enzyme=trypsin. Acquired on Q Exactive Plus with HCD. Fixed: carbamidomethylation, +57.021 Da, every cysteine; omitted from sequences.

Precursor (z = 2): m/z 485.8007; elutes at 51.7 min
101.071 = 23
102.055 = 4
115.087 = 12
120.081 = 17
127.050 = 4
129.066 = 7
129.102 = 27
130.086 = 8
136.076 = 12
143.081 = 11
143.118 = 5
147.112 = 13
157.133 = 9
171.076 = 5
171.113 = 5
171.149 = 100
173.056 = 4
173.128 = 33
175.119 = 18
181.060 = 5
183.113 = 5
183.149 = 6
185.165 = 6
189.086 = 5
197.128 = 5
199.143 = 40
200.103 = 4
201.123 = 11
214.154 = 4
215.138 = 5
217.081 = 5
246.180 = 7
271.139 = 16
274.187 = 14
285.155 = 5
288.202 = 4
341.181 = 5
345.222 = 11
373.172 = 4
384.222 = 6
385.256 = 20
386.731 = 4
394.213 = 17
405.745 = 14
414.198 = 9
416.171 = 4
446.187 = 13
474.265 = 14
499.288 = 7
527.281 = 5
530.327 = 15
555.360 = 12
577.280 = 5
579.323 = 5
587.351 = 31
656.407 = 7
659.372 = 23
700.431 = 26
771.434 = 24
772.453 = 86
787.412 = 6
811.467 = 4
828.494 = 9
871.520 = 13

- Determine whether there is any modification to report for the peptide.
  Negative.

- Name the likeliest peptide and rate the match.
  VVLENGIVK
Estimated probability: 0.99
Other possibilities: -

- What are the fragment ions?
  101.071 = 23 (unassigned)
102.055 = 4 (imm. E)
115.087 = 12 (unassigned)
120.081 = 17 (unassigned)
127.050 = 4 (unassigned)
129.066 = 7 (unassigned)
129.102 = 27 (y1-H2O)
130.086 = 8 (y1-NH3)
136.076 = 12 (unassigned)
143.081 = 11 (unassigned)
143.118 = 5 (unassigned)
147.112 = 13 (y1)
157.133 = 9 (unassigned)
171.076 = 5 (unassigned)
171.113 = 5 (unassigned)
171.149 = 100 (a2)
173.056 = 4 (unassigned)
173.128 = 33 (unassigned)
175.119 = 18 (unassigned)
181.060 = 5 (unassigned)
183.113 = 5 (unassigned)
183.149 = 6 (unassigned)
185.165 = 6 (unassigned)
189.086 = 5 (unassigned)
197.128 = 5 (unassigned)
199.143 = 40 (b2)
200.103 = 4 (unassigned)
201.123 = 11 (unassigned)
214.154 = 4 (unassigned)
215.138 = 5 (unassigned)
217.081 = 5 (unassigned)
246.180 = 7 (y2)
271.139 = 16 (unassigned)
274.187 = 14 (unassigned)
285.155 = 5 (int. NGI)
288.202 = 4 (unassigned)
341.181 = 5 (unassigned)
345.222 = 11 (unassigned)
373.172 = 4 (unassigned)
384.222 = 6 (unassigned)
385.256 = 20 (unassigned)
386.731 = 4 (y7++)
394.213 = 17 (unassigned)
405.745 = 14 (unassigned)
414.198 = 9 (int. LENG)
416.171 = 4 (unassigned)
446.187 = 13 (unassigned)
474.265 = 14 (unassigned)
499.288 = 7 (unassigned)
527.281 = 5 (unassigned)
530.327 = 15 (y5)
555.360 = 12 (unassigned)
577.280 = 5 (unassigned)
579.323 = 5 (unassigned)
587.351 = 31 (unassigned)
656.407 = 7 (unassigned)
659.372 = 23 (y6)
700.431 = 26 (unassigned)
771.434 = 24 (unassigned)
772.453 = 86 (y7)
787.412 = 6 (unassigned)
811.467 = 4 (unassigned)
828.494 = 9 (unassigned)
871.520 = 13 (y8)
Probably co-isolated: AAQIIEGIR [z=2] - b2 143.081, y1 175.119, b3 271.139, y2 288.202, y3 345.222, b4 384.222, y4 474.265, y5 587.351, y6 700.431, y7 828.494